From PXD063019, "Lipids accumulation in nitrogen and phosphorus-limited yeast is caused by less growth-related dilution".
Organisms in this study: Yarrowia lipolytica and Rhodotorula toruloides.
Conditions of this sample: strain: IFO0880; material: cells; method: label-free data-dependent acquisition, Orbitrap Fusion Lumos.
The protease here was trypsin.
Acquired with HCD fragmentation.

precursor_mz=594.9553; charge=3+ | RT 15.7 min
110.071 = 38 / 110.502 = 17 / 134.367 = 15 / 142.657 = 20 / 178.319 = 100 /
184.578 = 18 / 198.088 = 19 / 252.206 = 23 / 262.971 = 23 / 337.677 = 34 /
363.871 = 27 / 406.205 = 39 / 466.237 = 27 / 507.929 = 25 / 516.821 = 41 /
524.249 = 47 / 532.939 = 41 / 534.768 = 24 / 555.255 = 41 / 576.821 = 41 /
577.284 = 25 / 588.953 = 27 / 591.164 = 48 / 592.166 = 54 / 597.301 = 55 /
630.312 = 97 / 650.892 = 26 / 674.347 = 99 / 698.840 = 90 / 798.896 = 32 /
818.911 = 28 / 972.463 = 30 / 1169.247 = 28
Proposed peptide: DASIHPDHVHPSSQQK - fairly confident
Mods: none
Chemical formula: C75H115N25O26
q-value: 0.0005
Measured neutral mass: 1781.844 Da
Fragment matches: 577.28 [y5] | 674.35 [y6] | 337.68 [y6++] | 406.21 [y7++] | 630.31 [y11++] | 698.84 [y12++] | 798.90 [y14++] | 524.25 [b5] | 972.46 [b9] | 555.26 [b10++] | 588.95 [precursor-H2O+++] | 110.07 [imm(H)]